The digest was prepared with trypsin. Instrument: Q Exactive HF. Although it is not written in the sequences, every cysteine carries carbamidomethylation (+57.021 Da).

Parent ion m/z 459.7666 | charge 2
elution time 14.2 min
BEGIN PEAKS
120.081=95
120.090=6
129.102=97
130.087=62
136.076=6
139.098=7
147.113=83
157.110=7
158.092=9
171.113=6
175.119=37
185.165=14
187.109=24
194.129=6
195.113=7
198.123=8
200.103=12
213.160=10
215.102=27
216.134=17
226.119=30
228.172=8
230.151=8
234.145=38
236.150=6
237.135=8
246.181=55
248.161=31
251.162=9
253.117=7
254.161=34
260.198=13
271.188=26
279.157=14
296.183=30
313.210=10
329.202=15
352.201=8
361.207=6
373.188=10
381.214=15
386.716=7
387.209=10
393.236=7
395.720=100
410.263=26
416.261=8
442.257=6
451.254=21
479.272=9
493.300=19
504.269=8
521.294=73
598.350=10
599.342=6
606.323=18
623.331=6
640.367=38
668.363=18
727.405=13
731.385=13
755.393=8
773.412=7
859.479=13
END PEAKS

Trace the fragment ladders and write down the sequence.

The 2+ precursor ion, m/z 459.7666, has neutral mass 917.519 Da.

y ladder as read from the C-terminus, with water plus a proton (19.018) as the base:
y1 147.113: +128.095 = K
y2 234.145: +87.032 = S
y3 381.214: +147.069 = F
y5 606.323: +225.109 = a gap (could be P + Q, in either order)
Interval from the last y ion to the full peptide (MH+): 312.20 = a mass that would fit R + R

b series | from N-terminus | start H+ (1.007):
b2 313.210: +312.203 = a mass that would fit R + R
b3 410.263: +97.053 = P

From b 410.263, y 381.214 and the neutral mass: 128.06 = Q

The steps fix {312.203}PQFSK, where a mass stands for residues that they leave open.

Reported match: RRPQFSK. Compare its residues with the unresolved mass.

RR weighs 312.202, for the gap of 312.203.
The whole peptide comes to 917.520 Da, against 917.519 measured.

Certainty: 99%
Peak labels: 120.081 = Imm-F, 129.102 = y1-H2O+, 130.087 = y1-NH3+, 147.113 = y1+, 216.134 = y2-H2O+, 234.145 = y2+, 296.183 = b2-NH3+, 313.210 = b2+, 373.188 = int. PQF, 381.214 = y3+, 386.716 = b6++, 393.236 = b3-NH3+, 410.263 = b3+, 451.254 = precursor-NH3++, 521.294 = b4-NH3+, 606.323 = y5+, 668.363 = b5-NH3+, 755.393 = b6-NH3+